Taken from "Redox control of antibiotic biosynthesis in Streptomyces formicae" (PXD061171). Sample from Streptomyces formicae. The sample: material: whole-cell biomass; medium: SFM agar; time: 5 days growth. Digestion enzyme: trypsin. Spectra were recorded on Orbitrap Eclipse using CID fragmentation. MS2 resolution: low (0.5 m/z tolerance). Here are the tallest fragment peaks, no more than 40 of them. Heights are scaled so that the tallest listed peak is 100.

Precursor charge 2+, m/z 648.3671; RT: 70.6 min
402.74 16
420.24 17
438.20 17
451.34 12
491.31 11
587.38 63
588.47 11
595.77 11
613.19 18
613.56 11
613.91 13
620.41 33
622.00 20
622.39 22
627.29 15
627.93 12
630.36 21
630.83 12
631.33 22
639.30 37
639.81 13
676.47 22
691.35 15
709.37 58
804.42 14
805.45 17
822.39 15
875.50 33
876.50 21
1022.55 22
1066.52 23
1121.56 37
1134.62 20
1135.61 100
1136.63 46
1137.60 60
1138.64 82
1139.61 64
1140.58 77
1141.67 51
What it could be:
  [TMTpro]-GEEALAFVR	99%
Formula: C52[13C]7H95N13[15N]2O17
Monoisotopic mass: 1294.7206 Da
Mass error: -0.7 ppm
Precursor neutral mass: 1294.720 Da
Order not shown by the fragments: G1-E2
Peak annotations:
| m/z | ion |
|---|---|
| 639.30 | p-H2O^2 |
| 1121.56 | b8 |
| 620.41 | b3 |
| 875.50 | b6 |
| 1022.55 | b7 |
| 676.47 | y6 |
| 876.50 | b6 13C |
| 805.45 | y7 |
| 691.35 | b4 |
| 804.42 | b5 |
| 491.31 | b2 |